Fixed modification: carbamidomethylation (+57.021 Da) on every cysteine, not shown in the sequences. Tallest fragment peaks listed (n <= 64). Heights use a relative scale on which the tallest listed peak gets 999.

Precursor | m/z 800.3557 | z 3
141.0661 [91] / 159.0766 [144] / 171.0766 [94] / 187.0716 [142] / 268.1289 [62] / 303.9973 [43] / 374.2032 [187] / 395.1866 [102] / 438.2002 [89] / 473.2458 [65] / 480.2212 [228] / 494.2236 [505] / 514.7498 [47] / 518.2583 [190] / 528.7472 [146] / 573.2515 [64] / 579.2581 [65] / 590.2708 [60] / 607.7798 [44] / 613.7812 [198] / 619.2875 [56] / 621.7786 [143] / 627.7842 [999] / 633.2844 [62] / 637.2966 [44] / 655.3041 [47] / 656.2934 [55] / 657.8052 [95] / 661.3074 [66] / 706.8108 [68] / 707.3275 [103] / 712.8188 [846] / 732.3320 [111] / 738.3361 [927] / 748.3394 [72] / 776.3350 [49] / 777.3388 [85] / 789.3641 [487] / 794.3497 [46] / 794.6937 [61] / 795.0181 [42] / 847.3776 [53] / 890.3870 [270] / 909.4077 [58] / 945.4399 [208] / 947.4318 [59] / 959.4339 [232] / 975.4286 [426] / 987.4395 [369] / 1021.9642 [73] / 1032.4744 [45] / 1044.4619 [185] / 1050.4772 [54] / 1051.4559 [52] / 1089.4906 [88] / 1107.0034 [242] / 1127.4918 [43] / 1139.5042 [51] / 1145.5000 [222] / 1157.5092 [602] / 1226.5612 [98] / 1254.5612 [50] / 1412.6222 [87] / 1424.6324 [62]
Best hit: GEP(ox)GPQGHAGAP(ox)GPP(ox)GPP(ox)GSDGSP(ox)GGK
Conf.: moderate
Measured neutral mass: 2398.045 Da
Peak assignments:
m/z 159.0766: a(2)
m/z 171.0766: P(ox)G internal
m/z 187.0716: b(2)
m/z 268.1289: P(ox)GP internal
m/z 374.2032: y(4)
m/z 438.2002: P(ox)GPP(ox)G internal
m/z 494.2236: y(11)++
m/z 518.2583: y(6)
m/z 573.2515: b(13)++
m/z 579.2581: y(13)++
m/z 590.2708: P(ox)GPQGH internal
m/z 621.7786: b(14)++
m/z 627.7842: y(14)++
m/z 633.2844: y(7)
m/z 656.2934: y(15)++
m/z 706.8108: b(16)++
m/z 712.8188: y(16)++
m/z 738.3361: y(25)+++
m/z 748.3394: y(17)++
m/z 776.3350: b(8)
m/z 777.3388: y(9)
m/z 794.3497: parent-H2O+++
m/z 847.3776: b(9)
m/z 890.3870: y(10)
m/z 909.4077: y(21)++
m/z 947.4318: a(11)
m/z 975.4286: b(11)
m/z 987.4395: y(11)
m/z 1021.9642: y(23)++
m/z 1044.4619: y(12)
m/z 1050.4772: y(24)++
m/z 1107.0034: y(25)++
m/z 1127.4918: b(13)-H2O
m/z 1139.5042: y(13)-H2O
m/z 1145.5000: b(13)
m/z 1157.5092: y(13)
m/z 1254.5612: y(14)
m/z 1412.6222: b(16)
m/z 1424.6324: y(16)

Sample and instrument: The biological source of the sample is Bos taurus. The protein sample was treated with trypsin for digestion. Note that the data were acquired on Q Exactive with HCD fragmentation.